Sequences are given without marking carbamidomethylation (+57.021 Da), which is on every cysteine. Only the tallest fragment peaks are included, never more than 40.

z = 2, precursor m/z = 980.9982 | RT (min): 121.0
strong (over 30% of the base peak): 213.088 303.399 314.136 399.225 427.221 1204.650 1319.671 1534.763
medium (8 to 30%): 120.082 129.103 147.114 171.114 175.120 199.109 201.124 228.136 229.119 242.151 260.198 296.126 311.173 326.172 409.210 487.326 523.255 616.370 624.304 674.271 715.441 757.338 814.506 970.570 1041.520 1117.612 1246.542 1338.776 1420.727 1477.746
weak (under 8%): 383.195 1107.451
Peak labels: 147.11: y1; 260.20: y2; 487.33: y4; 616.37: y5; 715.44: y6; 814.51: y7; 1117.61: y10; 1204.65: y11; 1319.67: y12; 1420.73: y13; 1477.75: y14; 1534.76: y15; 199.11: b2; 314.14: b3; 427.22: b4; 757.34: b8; 1246.54: b13; 129.10: y1-H2O; 296.13: b3-H2O; 409.21: b4-H2O; 523.26: b6-H2O; 624.30: b7-H2O; 171.11: a2; 399.23: a4; 201.12: internal DI-CO; 213.09: internal PD; 228.14: internal NI; 229.12: internal DI; 326.17: internal PDI; 383.20: internal PDIG
Likeliest peptide: TPDIGGTN(deam)SSTDVVENILK (0.99)
Formula: C82H137N21O34
Share of listed intensity explained: 78%
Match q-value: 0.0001
Species: Drosophila melanogaster
Neutral mass: 1959.982 Da

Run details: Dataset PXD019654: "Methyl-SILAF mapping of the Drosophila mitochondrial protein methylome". Species sampled: Drosophila melanogaster. The peptides come from proteins digested with trypsin. Fragmentation method: HCD.